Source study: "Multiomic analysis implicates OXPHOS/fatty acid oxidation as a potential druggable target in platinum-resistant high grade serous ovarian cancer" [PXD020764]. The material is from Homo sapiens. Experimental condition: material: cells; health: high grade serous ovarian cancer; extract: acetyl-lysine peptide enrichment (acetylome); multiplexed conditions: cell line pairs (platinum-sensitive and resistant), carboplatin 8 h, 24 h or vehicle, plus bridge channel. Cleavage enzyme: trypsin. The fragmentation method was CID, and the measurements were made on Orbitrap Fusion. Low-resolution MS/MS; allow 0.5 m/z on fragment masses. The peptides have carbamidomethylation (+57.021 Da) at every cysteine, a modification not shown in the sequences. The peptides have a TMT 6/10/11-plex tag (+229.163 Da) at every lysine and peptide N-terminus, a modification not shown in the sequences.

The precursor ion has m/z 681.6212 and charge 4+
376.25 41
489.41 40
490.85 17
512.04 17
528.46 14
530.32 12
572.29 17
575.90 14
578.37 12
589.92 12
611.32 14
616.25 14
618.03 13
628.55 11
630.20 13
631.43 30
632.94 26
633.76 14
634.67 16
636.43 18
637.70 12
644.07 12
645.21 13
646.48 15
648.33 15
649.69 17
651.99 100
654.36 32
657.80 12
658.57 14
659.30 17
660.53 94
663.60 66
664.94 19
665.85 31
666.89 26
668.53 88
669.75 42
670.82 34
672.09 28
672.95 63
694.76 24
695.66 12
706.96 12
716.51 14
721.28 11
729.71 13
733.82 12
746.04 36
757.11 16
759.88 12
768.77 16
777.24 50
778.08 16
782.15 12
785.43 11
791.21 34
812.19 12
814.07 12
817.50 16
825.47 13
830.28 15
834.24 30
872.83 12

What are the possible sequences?
DSNSLAYYNMANGAVIHLALK
Conf.: 0.99
Other possibilities: nothing close

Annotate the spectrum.
376.25 -> y1; 489.41 -> y2; 668.53 -> y11^2; 733.82 -> y12^2; 791.21 -> y13^2; 694.76 -> b10^2

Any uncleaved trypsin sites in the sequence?
No, none.

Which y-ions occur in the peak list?
y1, y2, y11, y12 and y13.

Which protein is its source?
Splicing factor 3A subunit 1 (SF3A1, Q15459), residues 766 to 786.